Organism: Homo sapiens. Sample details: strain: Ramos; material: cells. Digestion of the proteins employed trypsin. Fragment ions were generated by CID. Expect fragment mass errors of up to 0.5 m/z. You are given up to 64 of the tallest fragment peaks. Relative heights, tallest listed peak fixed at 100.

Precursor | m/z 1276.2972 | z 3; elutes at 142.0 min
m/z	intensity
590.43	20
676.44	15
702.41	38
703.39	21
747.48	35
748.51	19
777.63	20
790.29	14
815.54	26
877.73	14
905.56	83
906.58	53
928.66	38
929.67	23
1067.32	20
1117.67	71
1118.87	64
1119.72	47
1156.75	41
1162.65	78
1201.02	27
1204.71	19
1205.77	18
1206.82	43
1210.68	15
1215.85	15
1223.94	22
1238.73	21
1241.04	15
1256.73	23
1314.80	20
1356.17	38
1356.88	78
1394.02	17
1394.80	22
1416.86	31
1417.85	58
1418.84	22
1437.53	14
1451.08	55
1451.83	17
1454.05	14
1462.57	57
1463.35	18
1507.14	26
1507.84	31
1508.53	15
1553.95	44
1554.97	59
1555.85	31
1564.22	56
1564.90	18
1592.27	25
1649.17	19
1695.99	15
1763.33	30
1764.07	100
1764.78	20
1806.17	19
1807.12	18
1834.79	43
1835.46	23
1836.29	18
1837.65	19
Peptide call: (+42.01)-SVDEK(+304.21)PDSPMYVYESTVHC(+57.02)TNILLGLNDQR (90%)
Modifications: acetylation on the N-terminus, a TMTpro tag on K5 and carbamidomethylation on C19 | Elemental formula: C159[13C]7H261N41[15N]2O56S2 | Monoisotopic mass: 3825.8514 Da | Precursor mass error: +4.8 ppm | Backbone bonds with an ion: 13 of 29 | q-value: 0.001 | Source protein: Transcription regulator protein BACH2 (BACH2, Q9BYV9) | Position in protein: 2-31 | Protein's organism: Homo sapiens | Measured neutral mass: 3825.870 Da
Annotation: y6 = 702.41; y7 = 815.54; y8 = 928.66; y11 = 1256.73; y12 = 1416.86; y13 = 1553.95; y13^2 = 777.63; y15^2 = 877.73; y18^2 = 1067.32; b5 = 905.56; b7 = 1117.67; b8 = 1204.71; b21^2 = 1394.02; b23^2 = 1507.14; b28^2 = 1763.33; y11-H2O = 1238.73; y6 isotope = 703.39; b5 isotope = 906.58